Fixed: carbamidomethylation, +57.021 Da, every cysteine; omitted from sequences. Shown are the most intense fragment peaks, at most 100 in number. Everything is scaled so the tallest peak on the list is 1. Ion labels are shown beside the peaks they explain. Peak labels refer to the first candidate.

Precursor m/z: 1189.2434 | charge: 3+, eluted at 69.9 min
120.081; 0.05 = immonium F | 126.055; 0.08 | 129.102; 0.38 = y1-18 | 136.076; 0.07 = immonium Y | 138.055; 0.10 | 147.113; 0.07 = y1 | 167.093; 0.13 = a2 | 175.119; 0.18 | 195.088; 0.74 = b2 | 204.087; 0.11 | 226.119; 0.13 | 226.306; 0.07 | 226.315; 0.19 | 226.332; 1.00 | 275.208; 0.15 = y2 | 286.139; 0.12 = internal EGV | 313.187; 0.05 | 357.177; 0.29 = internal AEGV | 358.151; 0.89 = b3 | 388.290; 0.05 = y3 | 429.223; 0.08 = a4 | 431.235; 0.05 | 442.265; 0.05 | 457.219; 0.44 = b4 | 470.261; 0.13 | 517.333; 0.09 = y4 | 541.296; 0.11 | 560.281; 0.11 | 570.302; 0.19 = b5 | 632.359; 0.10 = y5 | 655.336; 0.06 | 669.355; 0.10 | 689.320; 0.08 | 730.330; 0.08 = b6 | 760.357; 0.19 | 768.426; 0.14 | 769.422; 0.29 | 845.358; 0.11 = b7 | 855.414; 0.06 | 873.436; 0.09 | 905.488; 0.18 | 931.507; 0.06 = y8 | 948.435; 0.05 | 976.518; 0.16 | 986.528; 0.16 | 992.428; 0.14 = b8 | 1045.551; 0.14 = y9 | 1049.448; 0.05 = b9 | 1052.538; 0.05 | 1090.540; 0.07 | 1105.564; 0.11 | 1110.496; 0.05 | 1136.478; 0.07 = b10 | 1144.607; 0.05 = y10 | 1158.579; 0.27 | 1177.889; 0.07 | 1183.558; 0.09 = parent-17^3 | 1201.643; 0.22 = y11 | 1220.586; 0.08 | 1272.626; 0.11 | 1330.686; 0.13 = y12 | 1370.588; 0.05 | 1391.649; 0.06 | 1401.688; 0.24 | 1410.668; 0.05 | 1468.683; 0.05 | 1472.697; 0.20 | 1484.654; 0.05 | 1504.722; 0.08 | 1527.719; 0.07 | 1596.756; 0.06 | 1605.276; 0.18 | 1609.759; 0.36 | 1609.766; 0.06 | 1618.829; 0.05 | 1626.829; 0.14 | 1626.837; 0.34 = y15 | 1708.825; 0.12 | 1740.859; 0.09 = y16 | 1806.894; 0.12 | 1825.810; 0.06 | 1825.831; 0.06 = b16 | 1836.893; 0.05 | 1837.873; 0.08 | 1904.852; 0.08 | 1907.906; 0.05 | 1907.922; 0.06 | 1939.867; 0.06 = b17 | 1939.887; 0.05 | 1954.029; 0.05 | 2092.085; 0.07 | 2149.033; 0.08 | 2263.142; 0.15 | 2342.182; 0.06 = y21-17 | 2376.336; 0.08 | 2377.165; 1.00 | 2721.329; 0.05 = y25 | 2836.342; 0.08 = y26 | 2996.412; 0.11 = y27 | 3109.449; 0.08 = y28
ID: GHYVLCDFGSATNKFQNPQAEGVNAVEDEIKK - 99%
Modified residues: only the fixed ones
Elemental formula: C155H237N43O52S
Monoisotopic mass: 3564.6943 Da
Cleavages seen: 21 of 31
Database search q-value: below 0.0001
Protein: AP2-associated protein kinase 1 (Aak1, P0C1X8)
Species: Rattus norvegicus
Neutral mass: 3564.708 Da
Order not shown by the fragments: G1-H2, A11-Q16, P18-A20, A25-E27

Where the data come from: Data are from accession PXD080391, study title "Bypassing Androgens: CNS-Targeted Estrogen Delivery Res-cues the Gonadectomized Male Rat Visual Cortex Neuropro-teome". The biological material was derived from Rattus norvegicus. Visual cortex homogenized in 8 M urea, reduced, alkylated, trypsin digested, C18 cleanup; nanoLC on PepMap Neo C18 with Orbitrap Exploris 480, positive mode, DDA (90 min gradient) and DIA (60 min, variable 8 m/z windows). Experimental condition: strain: Brown Norway; material: visual cortex; treatment: orchiectomy. Proteolytic enzyme: trypsin. Acquisition was done on Orbitrap Exploris 480.